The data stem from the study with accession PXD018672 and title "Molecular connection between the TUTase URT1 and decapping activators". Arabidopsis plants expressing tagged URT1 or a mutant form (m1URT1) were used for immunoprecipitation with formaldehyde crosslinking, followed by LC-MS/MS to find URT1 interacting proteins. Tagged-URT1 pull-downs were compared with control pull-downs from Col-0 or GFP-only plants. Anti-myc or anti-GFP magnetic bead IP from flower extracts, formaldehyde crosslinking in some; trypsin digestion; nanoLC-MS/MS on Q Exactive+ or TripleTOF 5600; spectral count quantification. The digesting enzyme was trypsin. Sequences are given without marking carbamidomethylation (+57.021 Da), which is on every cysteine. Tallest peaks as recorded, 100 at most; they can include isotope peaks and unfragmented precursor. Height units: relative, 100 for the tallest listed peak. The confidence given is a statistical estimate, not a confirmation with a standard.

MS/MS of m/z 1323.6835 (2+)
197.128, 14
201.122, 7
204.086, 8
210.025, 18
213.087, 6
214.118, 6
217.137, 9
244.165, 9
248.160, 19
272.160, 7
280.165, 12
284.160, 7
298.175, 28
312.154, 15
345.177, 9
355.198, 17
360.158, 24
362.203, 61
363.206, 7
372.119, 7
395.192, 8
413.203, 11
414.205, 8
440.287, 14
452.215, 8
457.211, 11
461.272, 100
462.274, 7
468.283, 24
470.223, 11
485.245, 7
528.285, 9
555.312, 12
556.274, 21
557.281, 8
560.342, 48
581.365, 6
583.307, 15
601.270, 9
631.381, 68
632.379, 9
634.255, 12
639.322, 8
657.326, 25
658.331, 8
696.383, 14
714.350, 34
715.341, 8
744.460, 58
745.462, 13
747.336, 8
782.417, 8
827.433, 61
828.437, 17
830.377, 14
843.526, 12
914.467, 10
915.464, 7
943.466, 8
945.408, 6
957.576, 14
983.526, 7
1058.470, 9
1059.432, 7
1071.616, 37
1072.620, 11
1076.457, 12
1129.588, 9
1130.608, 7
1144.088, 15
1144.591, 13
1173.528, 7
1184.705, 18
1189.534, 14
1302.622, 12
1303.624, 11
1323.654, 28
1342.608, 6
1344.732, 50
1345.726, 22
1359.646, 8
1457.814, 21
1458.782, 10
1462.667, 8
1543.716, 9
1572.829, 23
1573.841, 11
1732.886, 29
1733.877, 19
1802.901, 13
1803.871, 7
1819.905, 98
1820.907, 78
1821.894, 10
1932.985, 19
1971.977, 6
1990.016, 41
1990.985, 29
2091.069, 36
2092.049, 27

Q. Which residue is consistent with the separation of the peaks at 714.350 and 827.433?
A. gap=113.083; residue=leucine or isoleucine (L/I); residue mass=113.084

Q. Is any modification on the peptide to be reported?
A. No, none.

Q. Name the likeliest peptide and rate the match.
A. LMDPVTGISCDICINNVLAVVNTK
Chance of being right: 0.90

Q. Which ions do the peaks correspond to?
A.
248.160,y2
362.203,y3
461.272,y4
560.342,y5
631.381,y6
744.460,y7
843.526,y8
957.576,y9
1071.616,y10
1184.705,y11
1344.732,y12
1457.814,y13
1572.829,y14
1732.886,y15
1819.905,y16
1932.985,y17
1990.016,y18
2091.069,y19
1144.088,y21^2
360.158,b3
457.211,b4
556.274,b5
657.326,b6
714.350,b7
827.433,b8
914.467,b9
1189.534,b11
1302.622,b12
345.177,y3-17
1802.901,y16-17
1971.977,y18-18
639.322,b6-18
217.137,a2
528.285,a5
197.128,int PV
201.122,int VT
213.087,int DP
214.118,int NV
272.160,int TGI
280.165,int PVT-18
298.175,int PVT
312.154,int DPV
355.198,int PVTG
413.203,int DPVT
468.283,int PVTGI
555.312,int PVTGIS
363.206,y3 iso1
462.274,y4 iso1
557.281,b5 iso1
632.379,y6 iso1
658.331,b6 iso1
745.462,y7 iso1
828.437,b8 iso1
915.464,b9 iso1
1072.620,y10 iso1
1144.591,y21^2 iso1
1303.624,b12 iso1
1345.726,y12 iso1
1573.841,y14 iso1
1733.877,y15 iso1
1820.907,y16 iso1

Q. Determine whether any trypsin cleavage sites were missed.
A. No site was missed.

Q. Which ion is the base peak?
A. m/z 461.272 is assigned as y4, that is, the last 4 residues (VNTK), charge 1+.